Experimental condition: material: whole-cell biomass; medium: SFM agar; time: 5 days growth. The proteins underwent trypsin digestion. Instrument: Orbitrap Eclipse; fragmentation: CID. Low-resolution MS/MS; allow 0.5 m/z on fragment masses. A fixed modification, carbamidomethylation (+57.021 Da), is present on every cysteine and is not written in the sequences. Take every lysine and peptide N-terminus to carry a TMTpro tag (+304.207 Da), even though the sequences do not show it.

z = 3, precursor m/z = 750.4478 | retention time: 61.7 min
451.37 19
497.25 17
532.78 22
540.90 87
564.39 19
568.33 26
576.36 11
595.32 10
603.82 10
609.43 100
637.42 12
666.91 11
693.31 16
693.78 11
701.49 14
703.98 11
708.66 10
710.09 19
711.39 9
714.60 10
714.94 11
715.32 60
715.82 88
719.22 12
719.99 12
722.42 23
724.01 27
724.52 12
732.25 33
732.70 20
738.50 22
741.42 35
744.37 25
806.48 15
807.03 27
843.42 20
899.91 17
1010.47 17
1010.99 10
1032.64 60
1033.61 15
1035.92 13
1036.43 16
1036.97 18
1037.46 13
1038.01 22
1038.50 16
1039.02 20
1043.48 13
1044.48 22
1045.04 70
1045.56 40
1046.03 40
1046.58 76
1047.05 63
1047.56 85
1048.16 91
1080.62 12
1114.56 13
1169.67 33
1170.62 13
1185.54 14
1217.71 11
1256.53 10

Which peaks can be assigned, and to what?
451.37 [y1], 564.39 [y2], 693.31 [y3], 806.48 [y4], 1032.64 [y6], 1169.67 [y7], 1080.62 [b4], 540.90 [b4^2], 1217.71 [b5], 609.43 [b5^2], 722.42 [b7^2], 843.42 [b9^2], 899.91 [b10^2], 1033.61 [y6 isotope], 1170.62 [y7 isotope]

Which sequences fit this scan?
VEKDHPEIELK (confidence 0.99)